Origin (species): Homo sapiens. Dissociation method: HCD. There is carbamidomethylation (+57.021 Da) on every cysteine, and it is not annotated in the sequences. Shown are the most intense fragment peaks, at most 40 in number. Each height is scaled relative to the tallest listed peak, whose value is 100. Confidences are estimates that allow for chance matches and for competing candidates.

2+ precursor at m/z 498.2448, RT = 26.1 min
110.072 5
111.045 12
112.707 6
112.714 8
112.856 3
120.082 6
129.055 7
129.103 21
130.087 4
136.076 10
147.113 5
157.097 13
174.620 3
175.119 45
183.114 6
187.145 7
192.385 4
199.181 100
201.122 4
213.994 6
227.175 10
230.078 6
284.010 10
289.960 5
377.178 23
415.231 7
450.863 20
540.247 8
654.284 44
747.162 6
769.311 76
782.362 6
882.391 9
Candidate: LLDNYSDR
Confidence: 0.99
Other possibilities: none
Mods: none | Precursor error: +3.1 ppm | Share of listed intensity explained: 65% | Cleavages seen: 6 of 7 | Neutral mass: 994.475 Da | Order taken from the database: S6-D7
Annotated peaks: y1 (175.119); y3 (377.178); y4 (540.247); y5 (654.284); y6 (769.311); y7 (882.391); b2 (227.175); a2 (199.181); int. DN (230.078); imm. Y (136.076)